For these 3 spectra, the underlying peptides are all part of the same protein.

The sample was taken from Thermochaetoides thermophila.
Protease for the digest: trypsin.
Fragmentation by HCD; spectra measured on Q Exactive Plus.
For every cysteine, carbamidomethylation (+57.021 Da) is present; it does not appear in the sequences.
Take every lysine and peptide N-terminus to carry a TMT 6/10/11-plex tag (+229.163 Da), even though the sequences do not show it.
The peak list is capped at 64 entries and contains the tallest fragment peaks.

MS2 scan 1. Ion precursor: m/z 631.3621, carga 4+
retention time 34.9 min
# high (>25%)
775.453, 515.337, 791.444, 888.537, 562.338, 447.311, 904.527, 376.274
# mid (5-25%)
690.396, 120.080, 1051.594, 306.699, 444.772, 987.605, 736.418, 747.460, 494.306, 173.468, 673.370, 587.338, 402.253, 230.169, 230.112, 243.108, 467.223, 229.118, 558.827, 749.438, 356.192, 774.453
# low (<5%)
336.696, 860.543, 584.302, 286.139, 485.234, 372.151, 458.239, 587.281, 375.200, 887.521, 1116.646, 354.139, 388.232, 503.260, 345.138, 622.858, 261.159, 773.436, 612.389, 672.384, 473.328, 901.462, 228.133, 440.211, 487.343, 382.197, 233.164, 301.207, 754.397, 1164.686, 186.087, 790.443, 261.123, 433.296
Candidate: ATIPYIVEGANLFITQDAK (firm, 99%)
Fragment matches: [(120.080, "immonium F"), (186.087, "internal AN"), (228.133, "internal NL"), (229.118, "internal VE"), (230.112, "internal TQ"), (230.169, "whole tag"), (233.164, "internal LF-CO"), (243.108, "internal GAN"), (261.123, "internal PY"), (261.159, "internal LF"), (286.139, "internal VEG"), (301.207, "b(1)"), (336.696, "y(4)-H2O^2"), (345.138, "internal TQD"), (356.192, "internal GANL"), (372.151, "internal EGAN"), (375.200, "internal NLF"), (376.274, "y(1)"), (402.253, "b(2)"), (447.311, "y(2)"), (487.343, "a(3)"), (515.337, "b(3)"), (562.338, "y(3)"), (612.389, "b(4)"), (672.384, "y(4)-H2O"), (673.370, "y(4)-NH3"), (690.396, "y(4)"), (747.460, "a(5)"), (773.436, "y(5)-H2O"), (775.453, "b(5)"), (791.444, "y(5)"), (860.543, "a(6)"), (888.537, "b(6)"), (904.527, "y(6)"), (987.605, "b(7)"), (1051.594, "y(7)"), (1116.646, "b(8)"), (1164.686, "y(8)")]

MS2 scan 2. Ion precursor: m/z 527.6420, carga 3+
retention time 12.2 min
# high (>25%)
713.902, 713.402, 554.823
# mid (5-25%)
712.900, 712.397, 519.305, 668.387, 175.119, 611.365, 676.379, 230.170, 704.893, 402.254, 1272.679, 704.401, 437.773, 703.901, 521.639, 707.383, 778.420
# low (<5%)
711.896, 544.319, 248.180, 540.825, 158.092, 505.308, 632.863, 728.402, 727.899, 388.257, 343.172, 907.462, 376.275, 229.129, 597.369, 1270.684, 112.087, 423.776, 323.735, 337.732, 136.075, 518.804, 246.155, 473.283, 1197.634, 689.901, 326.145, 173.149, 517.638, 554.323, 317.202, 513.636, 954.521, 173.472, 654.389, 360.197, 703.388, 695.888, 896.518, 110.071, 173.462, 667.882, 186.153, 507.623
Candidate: SKEAYAINAR (firm, 99%)
Fragment matches: [(112.087, "immonium R-NH3"), (136.075, "immonium Y"), (158.092, "y(1)-NH3"), (175.119, "y(1)"), (229.129, "y(2)-NH3"), (230.170, "whole tag"), (246.155, "y(2)"), (317.202, "b(1)"), (337.732, "b(2)^2"), (343.172, "y(3)-NH3"), (360.197, "y(3)"), (402.254, "b(3)^2"), (437.773, "b(4)^2"), (473.283, "y(4)"), (519.305, "b(5)^2"), (521.639, "p-H2O^3"), (544.319, "y(5)"), (554.823, "b(6)^2"), (611.365, "b(7)^2"), (632.863, "y(9)^2"), (668.387, "b(8)^2"), (703.901, "b(9)^2"), (704.401, "b(9)^2 13C"), (707.383, "y(6)"), (778.420, "y(7)"), (907.462, "y(8)")]

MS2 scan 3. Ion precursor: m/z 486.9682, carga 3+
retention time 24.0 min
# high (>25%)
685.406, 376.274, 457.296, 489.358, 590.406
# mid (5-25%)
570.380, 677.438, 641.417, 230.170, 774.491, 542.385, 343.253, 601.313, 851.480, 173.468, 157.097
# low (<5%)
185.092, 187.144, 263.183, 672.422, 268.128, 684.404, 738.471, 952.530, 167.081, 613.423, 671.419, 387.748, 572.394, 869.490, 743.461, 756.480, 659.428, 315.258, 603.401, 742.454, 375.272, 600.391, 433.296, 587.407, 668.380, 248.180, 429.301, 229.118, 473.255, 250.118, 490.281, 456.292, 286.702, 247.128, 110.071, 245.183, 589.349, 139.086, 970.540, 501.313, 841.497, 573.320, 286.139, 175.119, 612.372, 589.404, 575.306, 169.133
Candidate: LNLDPSTIK (firm, 99%)
Fragment matches: [(157.097, "internal PS-CO"), (167.081, "internal PS-H2O"), (185.092, "internal PS"), (229.118, "internal LD"), (230.170, "whole tag"), (245.183, "y(2)^2"), (268.128, "internal PST-H2O"), (286.139, "internal PST"), (286.702, "y(3)-H2O^2"), (315.258, "a(1)"), (343.253, "b(1)"), (376.274, "y(1)"), (387.748, "y(5)^2"), (429.301, "a(2)"), (457.296, "b(2)"), (489.358, "y(2)"), (542.385, "a(3)"), (570.380, "b(3)"), (572.394, "y(3)-H2O"), (590.406, "y(3)"), (659.428, "y(4)-H2O"), (668.380, "b(4)-NH3"), (677.438, "y(4)"), (685.406, "b(4)"), (756.480, "y(5)-H2O"), (774.491, "y(5)"), (841.497, "a(6)"), (851.480, "b(6)-H2O"), (869.490, "b(6)"), (952.530, "b(7)-H2O"), (970.540, "b(7)")]

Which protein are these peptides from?
NAD-specific glutamate dehydrogenase (CTHT_0027020, G0S6V6, Chaetomium thermophilum).

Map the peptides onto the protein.
SKEAYAINAR (611-620), LNLDPSTIK (760-768), ATIPYIVEGANLFITQDAK (897-915).

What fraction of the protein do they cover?
Coverage = 38/1103 residues = 3%.